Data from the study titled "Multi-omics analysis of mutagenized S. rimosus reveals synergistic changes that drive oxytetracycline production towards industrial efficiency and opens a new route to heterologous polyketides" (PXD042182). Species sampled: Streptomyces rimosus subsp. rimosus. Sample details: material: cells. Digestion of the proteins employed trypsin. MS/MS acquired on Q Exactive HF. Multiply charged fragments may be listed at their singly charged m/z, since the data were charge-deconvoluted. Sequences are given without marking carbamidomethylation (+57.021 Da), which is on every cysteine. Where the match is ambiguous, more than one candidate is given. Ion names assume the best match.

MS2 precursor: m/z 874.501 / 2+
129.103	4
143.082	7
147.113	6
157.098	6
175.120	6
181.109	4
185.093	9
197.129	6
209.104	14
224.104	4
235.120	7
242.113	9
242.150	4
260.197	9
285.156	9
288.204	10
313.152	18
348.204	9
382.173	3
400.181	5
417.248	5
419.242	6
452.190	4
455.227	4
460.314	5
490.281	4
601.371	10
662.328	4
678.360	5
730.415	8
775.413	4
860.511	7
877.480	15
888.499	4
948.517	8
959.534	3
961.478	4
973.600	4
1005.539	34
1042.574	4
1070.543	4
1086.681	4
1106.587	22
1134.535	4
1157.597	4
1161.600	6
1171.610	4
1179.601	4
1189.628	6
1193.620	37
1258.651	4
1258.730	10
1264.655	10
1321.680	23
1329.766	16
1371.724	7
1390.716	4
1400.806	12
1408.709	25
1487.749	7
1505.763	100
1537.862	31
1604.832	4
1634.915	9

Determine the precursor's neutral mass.
1746.987 Da; that is (m/z − 1.00728) times 2.

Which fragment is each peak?
y1-18 = 129.103, y1 = 147.113, y2 = 260.197, b3 = 348.204, b4 = 419.242, y4 = 460.314, b5 = 490.281, b7 = 662.328, b8 = 775.413, y8 = 860.511, b9 = 888.499, b10 = 959.534, y9 = 973.600, b11-18 = 1042.574, y10 = 1086.681, b12-18 = 1171.610, b12 = 1189.628, y12 = 1258.730, y13 = 1329.766, b14-18 = 1371.724, y14 = 1400.806, y15 = 1537.862, y16 = 1634.915

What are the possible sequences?
1) LPHAAGDLIATEVTVLK | 0.99

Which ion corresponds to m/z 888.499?
The signal at m/z 888.499 corresponds to b9, namely the first 9 residues (LPHAAGDLI), charge 1+.